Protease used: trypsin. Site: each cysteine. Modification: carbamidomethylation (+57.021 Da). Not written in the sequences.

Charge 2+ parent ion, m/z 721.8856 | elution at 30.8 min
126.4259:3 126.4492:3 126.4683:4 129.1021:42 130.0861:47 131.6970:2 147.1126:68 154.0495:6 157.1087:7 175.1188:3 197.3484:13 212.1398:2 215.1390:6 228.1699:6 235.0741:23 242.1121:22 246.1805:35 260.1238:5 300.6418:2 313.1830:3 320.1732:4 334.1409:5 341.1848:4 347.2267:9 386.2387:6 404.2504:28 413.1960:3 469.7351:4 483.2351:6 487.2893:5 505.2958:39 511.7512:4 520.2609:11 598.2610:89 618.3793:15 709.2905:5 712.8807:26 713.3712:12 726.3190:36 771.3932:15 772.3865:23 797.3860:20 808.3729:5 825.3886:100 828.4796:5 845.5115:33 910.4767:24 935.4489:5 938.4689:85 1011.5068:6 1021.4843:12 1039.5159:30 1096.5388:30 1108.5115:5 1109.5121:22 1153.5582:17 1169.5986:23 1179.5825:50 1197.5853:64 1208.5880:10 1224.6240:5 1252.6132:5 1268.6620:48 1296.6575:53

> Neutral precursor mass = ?
1441.757 Da, i.e. (m/z − 1.00728) × 2.

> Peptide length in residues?
The peptide has 12 residues.

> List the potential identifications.
RYYDQVITGTVK, probability 0.99

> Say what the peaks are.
{"129.1021": "y1-H2O", "130.0861": "y1-NH3", "147.1126": "y1", "215.1390": "int(IT)", "228.1699": "y2-H2O", "242.1121": "int(TGT-H2O)", "246.1805": "y2", "260.1238": "int(TGT)", "320.1732": "b2", "347.2267": "y3", "386.2387": "y4-H2O", "404.2504": "y4", "413.1960": "b6++", "469.7351": "b7++", "483.2351": "b3", "487.2893": "y5-H2O", "505.2958": "y5", "511.7512": "b8-NH3++", "520.2609": "b8++", "598.2610": "b4", "618.3793": "y6", "709.2905": "b5-NH3", "712.8807": "precursor-H2O++", "713.3712": "precursor-NH3++", "726.3190": "b5", "797.3860": "a6", "825.3886": "b6", "828.4796": "y8-NH3", "845.5115": "y8", "910.4767": "a7", "938.4689": "b7", "1039.5159": "b8", "1096.5388": "b9", "1169.5986": "a10", "1179.5825": "b10-H2O", "1197.5853": "b10", "1268.6620": "y11-H2O", "1296.6575": "b11"}

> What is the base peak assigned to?
The signal at m/z 825.3886 is annotated b6: the first 6 residues (RYYDQV), charge 1+.

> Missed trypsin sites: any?
1 skipped, after R1.

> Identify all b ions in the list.
b2, b3, b4, b5, b6, b7, b8, b9, b10 and b11.